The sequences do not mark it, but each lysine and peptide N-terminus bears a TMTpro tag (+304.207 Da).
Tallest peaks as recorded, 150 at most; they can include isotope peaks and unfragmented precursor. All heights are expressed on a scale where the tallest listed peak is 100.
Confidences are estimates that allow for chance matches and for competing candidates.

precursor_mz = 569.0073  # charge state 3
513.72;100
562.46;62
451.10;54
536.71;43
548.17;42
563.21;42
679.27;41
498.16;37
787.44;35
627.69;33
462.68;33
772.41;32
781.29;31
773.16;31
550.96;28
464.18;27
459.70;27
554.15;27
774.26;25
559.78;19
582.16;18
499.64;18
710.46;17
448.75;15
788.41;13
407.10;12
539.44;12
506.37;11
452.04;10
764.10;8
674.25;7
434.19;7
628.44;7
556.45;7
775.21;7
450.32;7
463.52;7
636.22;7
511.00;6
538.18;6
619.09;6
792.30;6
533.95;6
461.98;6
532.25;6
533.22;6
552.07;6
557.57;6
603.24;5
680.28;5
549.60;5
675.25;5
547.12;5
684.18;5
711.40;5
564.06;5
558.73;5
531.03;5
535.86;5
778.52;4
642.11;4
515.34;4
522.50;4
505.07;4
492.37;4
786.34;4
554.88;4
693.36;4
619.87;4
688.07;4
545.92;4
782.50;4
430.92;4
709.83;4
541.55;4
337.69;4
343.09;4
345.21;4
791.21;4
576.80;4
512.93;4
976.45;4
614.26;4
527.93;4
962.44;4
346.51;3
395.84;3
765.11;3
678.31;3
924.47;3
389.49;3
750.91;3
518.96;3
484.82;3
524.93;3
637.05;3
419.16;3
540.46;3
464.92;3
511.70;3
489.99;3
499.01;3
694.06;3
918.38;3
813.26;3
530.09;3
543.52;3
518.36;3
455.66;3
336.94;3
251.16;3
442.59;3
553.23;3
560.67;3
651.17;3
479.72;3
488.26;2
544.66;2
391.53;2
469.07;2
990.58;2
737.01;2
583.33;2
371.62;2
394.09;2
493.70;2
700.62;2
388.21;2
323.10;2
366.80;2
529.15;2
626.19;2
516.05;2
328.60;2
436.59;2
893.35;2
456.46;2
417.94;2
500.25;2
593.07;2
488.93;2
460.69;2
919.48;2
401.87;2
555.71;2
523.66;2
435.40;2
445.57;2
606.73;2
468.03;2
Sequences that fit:
1. NALALHAQMK | near certain
PTMs: only the fixed ones
Molecular formula: C63[13C]14H131N17[15N]4O19S
Cleavages seen: 8 of 9
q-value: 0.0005
Protein: KAT8 regulatory NSL complex subunit 2 (KANSL2, Q9H9L4)
Protein's organism: Homo sapiens
Measured neutral mass: 1704.000 Da
Assignments:
419.16,b1
451.10,y1
452.04,y1 iso1
459.70,y5++
462.68,b6++
498.16,b7++
562.46,b8++
582.16,y2
583.33,y2 iso1
603.24,b3
627.69,b9++
674.25,b4
710.46,y3
711.40,y3 iso1
781.29,y4
787.44,b5
788.41,b5 iso1
918.38,y5
919.48,y5 iso1
924.47,b6

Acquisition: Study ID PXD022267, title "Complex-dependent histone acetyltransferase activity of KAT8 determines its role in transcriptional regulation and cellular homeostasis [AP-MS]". The biological material was derived from Homo sapiens. Conditions of this sample: strain: THP-1; material: cells, anti-FLAG immunoprecipitate; treatment: anti-FLAG pull-down; mixed bait: parental, FLAG-KANSL2, FLAG-KANSL3, FLAG-KAT8. The digest was prepared with trypsin. The instrument in this experiment was Orbitrap Fusion Lumos; ions were fragmented by CID. The fragment scans are low resolution (about ±0.5 m/z).